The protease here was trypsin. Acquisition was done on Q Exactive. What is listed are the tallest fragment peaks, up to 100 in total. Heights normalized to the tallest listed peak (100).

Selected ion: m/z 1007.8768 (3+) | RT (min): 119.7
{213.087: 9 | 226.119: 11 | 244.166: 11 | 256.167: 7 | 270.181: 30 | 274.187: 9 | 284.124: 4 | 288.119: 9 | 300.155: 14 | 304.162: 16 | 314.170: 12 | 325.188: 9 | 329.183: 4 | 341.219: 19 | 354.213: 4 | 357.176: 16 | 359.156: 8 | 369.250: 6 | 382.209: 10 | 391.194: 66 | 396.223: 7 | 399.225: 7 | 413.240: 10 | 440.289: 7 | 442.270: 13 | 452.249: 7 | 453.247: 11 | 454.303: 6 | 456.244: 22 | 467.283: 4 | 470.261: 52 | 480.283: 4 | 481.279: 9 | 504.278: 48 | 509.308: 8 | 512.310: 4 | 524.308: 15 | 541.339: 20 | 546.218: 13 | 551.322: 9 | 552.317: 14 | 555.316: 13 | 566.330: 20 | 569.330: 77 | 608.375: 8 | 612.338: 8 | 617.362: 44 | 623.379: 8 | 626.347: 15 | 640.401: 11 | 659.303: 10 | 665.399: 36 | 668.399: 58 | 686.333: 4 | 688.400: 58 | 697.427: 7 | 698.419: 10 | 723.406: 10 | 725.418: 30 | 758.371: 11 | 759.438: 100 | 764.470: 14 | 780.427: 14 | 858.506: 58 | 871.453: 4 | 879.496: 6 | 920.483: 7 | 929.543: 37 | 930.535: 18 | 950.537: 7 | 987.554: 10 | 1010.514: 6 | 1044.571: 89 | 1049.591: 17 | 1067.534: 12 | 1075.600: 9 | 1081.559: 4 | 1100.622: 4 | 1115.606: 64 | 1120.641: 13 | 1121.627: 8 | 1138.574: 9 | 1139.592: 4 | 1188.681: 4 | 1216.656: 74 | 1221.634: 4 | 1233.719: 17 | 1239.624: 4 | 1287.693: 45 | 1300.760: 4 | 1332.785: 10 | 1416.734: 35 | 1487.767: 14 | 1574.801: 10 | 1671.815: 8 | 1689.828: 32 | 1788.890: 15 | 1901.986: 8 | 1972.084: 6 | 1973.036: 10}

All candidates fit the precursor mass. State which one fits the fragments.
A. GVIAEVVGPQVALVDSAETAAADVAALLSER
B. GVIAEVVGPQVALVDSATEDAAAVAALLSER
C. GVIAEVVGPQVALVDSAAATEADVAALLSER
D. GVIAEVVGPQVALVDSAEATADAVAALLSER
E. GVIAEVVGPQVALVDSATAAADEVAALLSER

D

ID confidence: very high, 99%
Ion assignments:
ion	m/z
y_2 +ER	304.162
y_3 +S	391.194
y_4 +L	504.278
y_5 +L	617.362
y_6 +A	688.400
y_7 +A	759.438
y_8 +V	858.506
y_9 +A	929.543
y_10 +D	1044.571
y_11 +A	1115.606
y_12 +T	1216.656
y_13 +A	1287.693
y_14 +E	1416.734
y_15 +A	1487.767
y_16 +S	1574.801
y_17 +D	1689.828
y_18 +V	1788.890
y_19 +L	1901.986
y_20 +A	1973.036
b_3 +GVI	270.181
b_4 +A	341.219
b_5 +E	470.261
b_6 +V	569.330
b_7 +V	668.399
b_8 +G	725.418
b_10 +PQ	950.537
b_11 +V	1049.591
b_12 +A	1120.641
b_13 +L	1233.719
b_14 +V	1332.785
y_17-H2O	1671.815
b_5-H2O	452.249
b_6-H2O	551.322
a_5	442.270
a_6	541.339
a_7	640.401
a_8	697.427
internal PQ	226.119
internal VVG	256.167
internal SAE	288.119
internal AEV	300.155
internal IAE	314.170
internal PQV	325.188
internal ADAV	357.176
internal SAEA	359.156
internal AALL	369.250
internal VGPQ	382.209
internal PQVA	396.223
internal AEVV	399.225
internal VIAE	413.240
internal PQVAL	509.308
internal PQVALV	608.375